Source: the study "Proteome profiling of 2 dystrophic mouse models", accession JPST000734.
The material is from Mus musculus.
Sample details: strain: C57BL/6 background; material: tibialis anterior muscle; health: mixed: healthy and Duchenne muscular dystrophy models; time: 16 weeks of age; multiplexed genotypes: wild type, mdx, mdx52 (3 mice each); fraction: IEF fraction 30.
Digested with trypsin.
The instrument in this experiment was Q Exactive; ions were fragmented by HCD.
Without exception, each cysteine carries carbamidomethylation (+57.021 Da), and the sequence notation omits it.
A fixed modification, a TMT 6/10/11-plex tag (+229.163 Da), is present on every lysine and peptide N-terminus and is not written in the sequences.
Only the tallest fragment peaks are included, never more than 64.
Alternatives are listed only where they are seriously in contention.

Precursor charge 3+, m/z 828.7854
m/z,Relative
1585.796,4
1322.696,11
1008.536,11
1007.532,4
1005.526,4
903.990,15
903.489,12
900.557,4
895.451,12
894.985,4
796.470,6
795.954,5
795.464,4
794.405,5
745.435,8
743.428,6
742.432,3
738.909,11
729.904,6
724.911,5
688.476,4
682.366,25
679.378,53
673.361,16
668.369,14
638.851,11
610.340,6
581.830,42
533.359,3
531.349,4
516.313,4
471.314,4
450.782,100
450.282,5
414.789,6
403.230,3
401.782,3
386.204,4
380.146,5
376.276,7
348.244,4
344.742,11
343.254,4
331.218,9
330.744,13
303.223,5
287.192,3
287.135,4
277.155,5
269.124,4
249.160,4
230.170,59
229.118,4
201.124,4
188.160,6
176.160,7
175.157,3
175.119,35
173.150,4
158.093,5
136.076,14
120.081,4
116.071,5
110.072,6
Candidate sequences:
* TKPDFDGGSIITDYLVER, 99%
PTMs: only the fixed ones
Formula: C106[13C]8H180N24[15N]2O35
Precursor mass error: +1.2 ppm
Explained intensity: 77%
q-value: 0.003
Neutral mass: 2483.334 Da
Termini: one end was not made by the enzyme
Stretches of unproven order: P3-D4, F5-D6, V16-E17
Peaks accounted for:
120.081 → Imm-F
136.076 → Imm-Y
158.093 → y1-17
175.119 → y1
201.124 → int. SI
229.118 → int. VE
230.170 → cleaved tag
249.160 → int. YL-28
277.155 → int. YL
287.135 → y2-17
303.223 → a1
331.218 → b1
344.742 → b2^2+
380.146 → int. TDY
386.204 → y3-17
403.230 → y3
450.782 → b4^2+
516.313 → y4
581.830 → b6^2+
610.340 → b7^2+
638.851 → b8^2+
673.361 → b9-18^2+
679.378 → y5
682.366 → b9^2+
688.476 → b2
729.904 → b10-18^2+
738.909 → b10^2+
794.405 → y6
895.451 → y7
900.557 → b4
903.489 → b13^2+
903.990 → b13^2+ 13C
1008.536 → y8
1322.696 → y12